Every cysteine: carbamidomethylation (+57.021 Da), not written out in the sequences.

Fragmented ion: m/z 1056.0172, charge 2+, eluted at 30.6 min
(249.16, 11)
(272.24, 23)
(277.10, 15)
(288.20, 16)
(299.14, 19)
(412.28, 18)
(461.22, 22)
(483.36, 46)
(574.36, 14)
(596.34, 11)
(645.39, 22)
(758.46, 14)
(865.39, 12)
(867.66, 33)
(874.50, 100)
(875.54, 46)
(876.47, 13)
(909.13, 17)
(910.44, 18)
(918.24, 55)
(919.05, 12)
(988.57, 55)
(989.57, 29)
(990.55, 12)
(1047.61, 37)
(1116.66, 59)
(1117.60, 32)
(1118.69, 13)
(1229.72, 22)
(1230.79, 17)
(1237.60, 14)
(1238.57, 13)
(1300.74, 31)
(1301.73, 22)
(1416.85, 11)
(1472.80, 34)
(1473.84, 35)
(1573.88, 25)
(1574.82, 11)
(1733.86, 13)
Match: YLTCTGDAIKNPQTMEIR (prob. 99%)
PTMs: only the fixed ones; Elemental formula: C89H147N25O30S2; Calculated monoisotopic mass: 2110.0187 Da; Error: +0.5 ppm; Explained intensity: 70%; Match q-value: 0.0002; Neutral mass: 2110.020 Da
Assigned peaks: 249.16 is a2, 277.10 is b2, 288.20 is y2, 865.39 is b8-NH3, 867.66 is y15++, 874.50 is y7, 875.54 is y7 13C, 909.13 is y16-H2O++, 918.24 is y16++, 988.57 is y8, 989.57 is y8 13C, 1116.66 is y9, 1117.60 is y9 13C, 1229.72 is y10, 1230.79 is y10 13C, 1237.60 is b11, 1238.57 is b11 13C, 1300.74 is y11, 1301.73 is y11 13C, 1472.80 is y13, 1473.84 is y13 13C, 1573.88 is y14, 1574.82 is y14 13C, 1733.86 is y15

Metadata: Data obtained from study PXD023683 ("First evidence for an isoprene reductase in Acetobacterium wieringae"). Sample details: organism: enrichment culture (Acetobacterium wieringae and Comamonas sp.); material: cells; medium: H2/bicarbonate minimal medium; treatment: isoprene; time: 10 days. Digestion protease: trypsin. Instrument: Orbitrap Fusion Lumos, HCD. Fragment masses are of low resolution, good to about 0.5 m/z.